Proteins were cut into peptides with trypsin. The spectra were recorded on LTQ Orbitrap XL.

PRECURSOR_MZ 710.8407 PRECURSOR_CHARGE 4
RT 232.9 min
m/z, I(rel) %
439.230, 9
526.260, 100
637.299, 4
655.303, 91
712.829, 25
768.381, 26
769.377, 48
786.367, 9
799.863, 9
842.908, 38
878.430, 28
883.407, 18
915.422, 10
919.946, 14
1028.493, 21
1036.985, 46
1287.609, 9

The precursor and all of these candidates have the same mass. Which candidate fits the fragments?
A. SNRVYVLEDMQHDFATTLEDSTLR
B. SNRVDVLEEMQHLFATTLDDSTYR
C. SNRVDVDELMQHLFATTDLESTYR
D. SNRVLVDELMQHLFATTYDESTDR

(C)

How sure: 99%
Explained peaks: 439.230 y3 | 526.260 y4 | 637.299 y5-H2O | 655.303 y5 | 712.829 b12++ | 768.381 y6 | 769.377 b13++ | 786.367 b7 | 842.908 b14++ | 878.430 b15++ | 883.407 y7 | 915.422 b8 | 919.946 b16-H2O++ | 1028.493 b9 | 1036.985 b18++ | 1287.609 b11